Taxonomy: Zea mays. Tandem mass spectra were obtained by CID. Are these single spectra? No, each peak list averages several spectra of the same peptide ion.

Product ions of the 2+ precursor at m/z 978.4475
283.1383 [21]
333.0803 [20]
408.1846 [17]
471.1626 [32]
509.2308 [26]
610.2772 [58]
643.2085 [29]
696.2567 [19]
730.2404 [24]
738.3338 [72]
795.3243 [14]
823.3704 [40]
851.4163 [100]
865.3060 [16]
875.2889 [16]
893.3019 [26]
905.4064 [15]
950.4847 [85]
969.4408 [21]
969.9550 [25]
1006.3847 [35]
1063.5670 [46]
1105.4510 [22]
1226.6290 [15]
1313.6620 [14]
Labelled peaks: y3 +C[Carbamidomethyl]TK 408.1846; y4 +T 509.2308; y5 +T 610.2772; y6 +Q 738.3338; y7 +L 851.4163; y8 +V 950.4847; y9 +I 1063.5670; y10 +Y 1226.6290; y11 +S 1313.6620; y14²⁺ +C[Carbamidomethyl]GD 823.3704; b3 +FYC[Carbamidomethyl] 471.1626; b5 +GD 643.2085; b6 +S 730.2404; b7 +Y 893.3019; b8 +I 1006.3847; b9 +V 1105.4510; b7-H2O 875.2889; a2 283.1383; a7 865.3060; internal C[Carbamidomethyl]GD 333.0803
Match: FYC[Carbamidomethyl]GDSYIVLQTTC[Carbamidomethyl]TK 0.99
Mods: carbamidomethylation on C3 and carbamidomethylation on C14 | Calculated monoisotopic mass: 1954.8805 Da | Intensity explained: 88%